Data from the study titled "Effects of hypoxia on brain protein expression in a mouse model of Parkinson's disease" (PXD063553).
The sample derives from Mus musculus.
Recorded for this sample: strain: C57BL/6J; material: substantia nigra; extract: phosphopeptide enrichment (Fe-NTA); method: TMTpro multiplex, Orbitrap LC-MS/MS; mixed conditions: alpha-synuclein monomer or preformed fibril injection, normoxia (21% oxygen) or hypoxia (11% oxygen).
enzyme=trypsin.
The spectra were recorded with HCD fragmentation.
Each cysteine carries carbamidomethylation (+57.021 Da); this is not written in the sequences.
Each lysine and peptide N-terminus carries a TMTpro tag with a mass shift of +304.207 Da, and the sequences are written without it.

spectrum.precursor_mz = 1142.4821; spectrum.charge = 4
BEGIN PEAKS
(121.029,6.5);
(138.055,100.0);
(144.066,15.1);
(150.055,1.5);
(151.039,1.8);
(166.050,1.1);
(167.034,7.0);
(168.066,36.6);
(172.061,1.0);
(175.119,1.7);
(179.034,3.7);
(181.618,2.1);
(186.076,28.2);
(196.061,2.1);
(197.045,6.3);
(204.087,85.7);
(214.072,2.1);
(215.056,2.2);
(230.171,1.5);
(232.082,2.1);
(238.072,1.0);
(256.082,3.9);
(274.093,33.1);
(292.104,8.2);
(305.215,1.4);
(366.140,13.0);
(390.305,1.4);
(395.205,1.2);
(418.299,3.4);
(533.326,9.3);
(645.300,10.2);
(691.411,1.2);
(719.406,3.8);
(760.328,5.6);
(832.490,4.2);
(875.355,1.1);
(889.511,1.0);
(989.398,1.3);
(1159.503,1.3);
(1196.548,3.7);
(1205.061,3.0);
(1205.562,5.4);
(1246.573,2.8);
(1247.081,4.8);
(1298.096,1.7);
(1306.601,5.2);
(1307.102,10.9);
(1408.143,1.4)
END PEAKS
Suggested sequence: LDWLGN[+2157.7830]CSGLNDDSYGYR, very likely, 90%
Molecular formula: C181[13C]7H289N33[15N]2O93S; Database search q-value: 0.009; Species: Mus musculus
Ion assignments:
BEGIN PEAKS
(121.029,6.5) = unknown;
(138.055,100.0) = HexNAc fragment;
(144.066,15.1) = HexNAc fragment;
(150.055,1.5) = unknown;
(151.039,1.8) = unknown;
(166.050,1.1) = unknown;
(167.034,7.0) = unknown;
(168.066,36.6) = HexNAc-2H2O;
(172.061,1.0) = unknown;
(175.119,1.7) = y1+;
(179.034,3.7) = unknown;
(181.618,2.1) = unknown;
(186.076,28.2) = HexNAc-H2O;
(196.061,2.1) = unknown;
(197.045,6.3) = unknown;
(204.087,85.7) = HexNAc;
(214.072,2.1) = unknown;
(215.056,2.2) = unknown;
(230.171,1.5) = unknown;
(232.082,2.1) = unknown;
(238.072,1.0) = unknown;
(256.082,3.9) = unknown;
(274.093,33.1) = NeuAc-H2O;
(292.104,8.2) = NeuAc;
(305.215,1.4) = intact tag;
(366.140,13.0) = HexHexNAc;
(390.305,1.4) = a1+;
(395.205,1.2) = y3+;
(418.299,3.4) = b1+;
(533.326,9.3) = b2+;
(645.300,10.2) = y5+;
(691.411,1.2) = a3+;
(719.406,3.8) = b3+;
(760.328,5.6) = y6+;
(832.490,4.2) = b4+;
(875.355,1.1) = y7+;
(889.511,1.0) = b5+;
(989.398,1.3) = y8+;
(1159.503,1.3) = y10+;
(1196.548,3.7) = unknown;
(1205.061,3.0) = Y0++;
(1205.562,5.4) = Y0++ 13C;
(1246.573,2.8) = unknown;
(1247.081,4.8) = unknown;
(1298.096,1.7) = unknown;
(1306.601,5.2) = Y1++;
(1307.102,10.9) = Y1++ 13C;
(1408.143,1.4) = Y2++
END PEAKS